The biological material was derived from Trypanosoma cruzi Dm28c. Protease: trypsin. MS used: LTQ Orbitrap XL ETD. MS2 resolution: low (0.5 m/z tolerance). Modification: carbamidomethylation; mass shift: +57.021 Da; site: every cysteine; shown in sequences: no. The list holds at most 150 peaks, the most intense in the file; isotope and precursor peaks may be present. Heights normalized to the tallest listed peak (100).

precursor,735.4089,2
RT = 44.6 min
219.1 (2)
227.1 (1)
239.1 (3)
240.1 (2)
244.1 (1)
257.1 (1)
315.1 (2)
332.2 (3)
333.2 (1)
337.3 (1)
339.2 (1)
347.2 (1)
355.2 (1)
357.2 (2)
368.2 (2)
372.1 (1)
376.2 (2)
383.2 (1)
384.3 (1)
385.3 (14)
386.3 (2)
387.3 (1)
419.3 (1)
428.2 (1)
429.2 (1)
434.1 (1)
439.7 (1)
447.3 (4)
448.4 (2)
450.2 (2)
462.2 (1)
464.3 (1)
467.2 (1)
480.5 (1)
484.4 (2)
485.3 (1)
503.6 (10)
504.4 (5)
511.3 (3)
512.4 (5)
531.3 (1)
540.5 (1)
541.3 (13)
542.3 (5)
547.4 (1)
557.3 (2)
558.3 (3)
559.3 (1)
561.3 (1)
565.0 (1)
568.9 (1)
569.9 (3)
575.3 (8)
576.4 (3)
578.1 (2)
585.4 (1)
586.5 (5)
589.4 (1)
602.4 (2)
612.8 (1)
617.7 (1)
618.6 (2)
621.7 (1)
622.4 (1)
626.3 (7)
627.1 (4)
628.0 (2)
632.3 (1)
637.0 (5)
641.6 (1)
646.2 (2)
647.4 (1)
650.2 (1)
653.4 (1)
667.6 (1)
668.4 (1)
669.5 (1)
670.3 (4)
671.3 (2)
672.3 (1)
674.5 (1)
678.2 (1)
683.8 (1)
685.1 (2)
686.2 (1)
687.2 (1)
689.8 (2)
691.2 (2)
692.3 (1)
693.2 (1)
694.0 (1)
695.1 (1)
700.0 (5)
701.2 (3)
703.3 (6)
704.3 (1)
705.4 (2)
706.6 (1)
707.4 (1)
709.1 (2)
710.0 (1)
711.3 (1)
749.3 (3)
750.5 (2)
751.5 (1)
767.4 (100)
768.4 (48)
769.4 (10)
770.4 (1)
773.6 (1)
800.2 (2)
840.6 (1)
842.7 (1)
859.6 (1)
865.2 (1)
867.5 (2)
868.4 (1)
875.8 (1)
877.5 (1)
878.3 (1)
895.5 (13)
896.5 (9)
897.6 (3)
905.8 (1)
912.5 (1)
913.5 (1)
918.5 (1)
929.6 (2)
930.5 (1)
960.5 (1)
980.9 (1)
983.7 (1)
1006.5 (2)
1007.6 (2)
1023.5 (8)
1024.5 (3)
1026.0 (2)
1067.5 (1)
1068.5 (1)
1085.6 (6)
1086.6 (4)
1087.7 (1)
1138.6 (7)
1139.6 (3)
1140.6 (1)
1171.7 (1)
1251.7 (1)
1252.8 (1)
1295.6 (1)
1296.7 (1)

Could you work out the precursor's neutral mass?
1468.803 Da; that is (m/z − 1.00728) times 2.

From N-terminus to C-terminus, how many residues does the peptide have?
13 residues long.

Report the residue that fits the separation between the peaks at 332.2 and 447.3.
Between the peaks lies a gap of 115.1, matching aspartate (D), for which the residue mass is 115.0.

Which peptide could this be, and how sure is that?
AFLDQKPEGVPLR
Certainty: very high
Alternatives: none close

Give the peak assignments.
385.3 -> y3; 484.4 -> y4; 541.3 -> y5; 670.3 -> y6; 767.4 -> y7; 895.5 -> y8; 1023.5 -> y9; 512.4 -> y9^2; 1138.6 -> y10; 569.9 -> y10^2; 626.3 -> y11^2; 700.0 -> y12^2; 332.2 -> b3; 447.3 -> b4; 575.3 -> b5; 703.3 -> b6; 1085.6 -> b10; 368.2 -> y3-17; 749.3 -> y7-18; 1006.5 -> y9-17; 503.6 -> y9-18^2; 557.3 -> b5-18; 558.3 -> b5-17; 386.3 -> y3 13C; 485.3 -> y4 13C; 542.3 -> y5 13C; 559.3 -> b5-17 13C; 576.4 -> b5 13C; 671.3 -> y6 13C; 704.3 -> b6 13C; 768.4 -> y7 13C; 896.5 -> y8 13C; 1007.6 -> y9-17 13C; 1024.5 -> y9 13C; 1086.6 -> b10 13C; 1139.6 -> y10 13C

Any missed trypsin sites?
None.